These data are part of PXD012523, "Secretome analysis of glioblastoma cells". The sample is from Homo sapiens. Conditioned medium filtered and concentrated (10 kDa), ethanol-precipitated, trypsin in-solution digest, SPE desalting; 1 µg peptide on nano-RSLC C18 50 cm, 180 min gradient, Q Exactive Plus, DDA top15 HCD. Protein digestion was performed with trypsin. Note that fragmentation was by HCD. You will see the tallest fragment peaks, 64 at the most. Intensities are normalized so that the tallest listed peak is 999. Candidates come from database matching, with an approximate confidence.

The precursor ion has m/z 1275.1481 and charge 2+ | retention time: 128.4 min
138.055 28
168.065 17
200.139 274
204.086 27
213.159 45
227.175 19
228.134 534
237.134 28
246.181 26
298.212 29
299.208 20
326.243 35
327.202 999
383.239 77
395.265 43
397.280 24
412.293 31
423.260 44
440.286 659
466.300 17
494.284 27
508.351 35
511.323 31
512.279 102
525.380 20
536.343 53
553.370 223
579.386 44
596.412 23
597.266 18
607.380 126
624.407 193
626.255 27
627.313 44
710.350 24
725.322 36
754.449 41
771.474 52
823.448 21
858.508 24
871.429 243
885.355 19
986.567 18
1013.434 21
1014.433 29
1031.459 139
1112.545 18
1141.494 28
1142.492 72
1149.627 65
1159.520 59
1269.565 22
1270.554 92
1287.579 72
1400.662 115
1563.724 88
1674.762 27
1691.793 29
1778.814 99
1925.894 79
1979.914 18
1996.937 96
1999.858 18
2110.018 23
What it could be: {"(cam)-GLVLIAFSQYLQQC(cam)PFDEHVK": "fair, 70%"}
Assignments:
138.055 28 ?
168.065 17 ?
200.139 274 a2
204.086 27 ?
213.159 45 internal LV
227.175 19 internal LI
228.134 534 b2
237.134 28 internal HV
246.181 26 y2
298.212 29 internal LIA
299.208 20 a3
326.243 35 internal LVL
327.202 999 b3
383.239 77 y3
395.265 43 ?
397.280 24 internal VLIA
412.293 31 a4
423.260 44 ?
440.286 659 b4
466.300 17 ?
494.284 27 ?
508.351 35 ?
511.323 31 ?
512.279 102 y4
525.380 20 ?
536.343 53 ?
553.370 223 b5
579.386 44 ?
596.412 23 a6
597.266 18 ?
607.380 126 ?
624.407 193 b6
626.255 27 internal PFDEH
627.313 44 y5
710.350 24 ?
725.322 36 internal PFDEHV
754.449 41 ?
771.474 52 b7
823.448 21 ?
858.508 24 b8
871.429 243 y7
885.355 19 ?
986.567 18 b9
1013.434 21 ?
1014.433 29 y8-NH3
1031.459 139 y8
1112.545 18 ?
1141.494 28 ?
1142.492 72 y9-NH3
1149.627 65 b10
1159.520 59 y9
1269.565 22 y10-H2O
1270.554 92 y10-NH3
1287.579 72 y10
1400.662 115 y11
1563.724 88 y12
1674.762 27 y13-NH3
1691.793 29 y13
1778.814 99 y14
1925.894 79 y15
1979.914 18 ?
1996.937 96 ?
1999.858 18 ?
2110.018 23 y17